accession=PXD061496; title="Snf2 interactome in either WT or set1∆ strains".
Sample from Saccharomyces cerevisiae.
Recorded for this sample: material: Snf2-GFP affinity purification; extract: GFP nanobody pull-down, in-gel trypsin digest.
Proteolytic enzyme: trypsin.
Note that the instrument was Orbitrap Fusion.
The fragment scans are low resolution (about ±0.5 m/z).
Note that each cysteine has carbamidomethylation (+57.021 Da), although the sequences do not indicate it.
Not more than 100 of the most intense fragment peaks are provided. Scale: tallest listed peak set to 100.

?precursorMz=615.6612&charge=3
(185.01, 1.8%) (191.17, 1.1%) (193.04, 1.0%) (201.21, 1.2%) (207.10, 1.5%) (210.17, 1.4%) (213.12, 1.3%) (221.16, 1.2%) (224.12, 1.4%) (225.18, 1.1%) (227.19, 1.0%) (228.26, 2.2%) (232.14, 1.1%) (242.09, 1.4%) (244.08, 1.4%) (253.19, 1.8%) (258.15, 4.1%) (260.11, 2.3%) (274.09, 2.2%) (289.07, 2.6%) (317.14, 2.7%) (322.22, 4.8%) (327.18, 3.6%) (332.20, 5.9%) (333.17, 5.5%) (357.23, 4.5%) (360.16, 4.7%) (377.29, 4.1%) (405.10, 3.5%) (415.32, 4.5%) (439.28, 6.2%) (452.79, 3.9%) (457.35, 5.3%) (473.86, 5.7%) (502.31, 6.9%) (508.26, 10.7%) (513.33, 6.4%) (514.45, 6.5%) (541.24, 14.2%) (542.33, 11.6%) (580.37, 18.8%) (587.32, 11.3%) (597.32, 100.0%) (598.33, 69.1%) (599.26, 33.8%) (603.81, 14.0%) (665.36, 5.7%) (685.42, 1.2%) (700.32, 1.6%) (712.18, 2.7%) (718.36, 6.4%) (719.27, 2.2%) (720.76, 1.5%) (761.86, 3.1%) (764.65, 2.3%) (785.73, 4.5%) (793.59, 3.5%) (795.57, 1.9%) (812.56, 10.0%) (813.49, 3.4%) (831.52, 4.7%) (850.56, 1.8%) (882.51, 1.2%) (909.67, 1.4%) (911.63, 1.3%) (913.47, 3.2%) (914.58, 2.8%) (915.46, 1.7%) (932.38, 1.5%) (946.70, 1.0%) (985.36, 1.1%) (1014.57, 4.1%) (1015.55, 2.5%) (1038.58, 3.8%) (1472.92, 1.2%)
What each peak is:
508.26  y(8)^2 or b(10)-H2O^2
812.56  y(6)
502.31  b(5)-H2O
718.36  b(7)
665.36  y(5)
457.35  y(7)^2
831.52  b(8)
258.15  b(3)
1014.57  y(8)
793.59  b(14)^2
405.10  b(4)
913.47  y(7)
260.11  y(2)
719.27  b(7) iso1
Likeliest peptide: AGEFDVVLTTFEYIIK (confidence 99%)
Mods: none; Chemical formula: C88H133N17O26; Calculated monoisotopic mass: 1843.9608 Da; Precursor error: +0.5 ppm; Cleavages seen: 8 of 15; Protein: Transcription regulatory protein SNF2 (SNF2, P22082); Position in protein: 863-878; Neutral mass: 1843.962 Da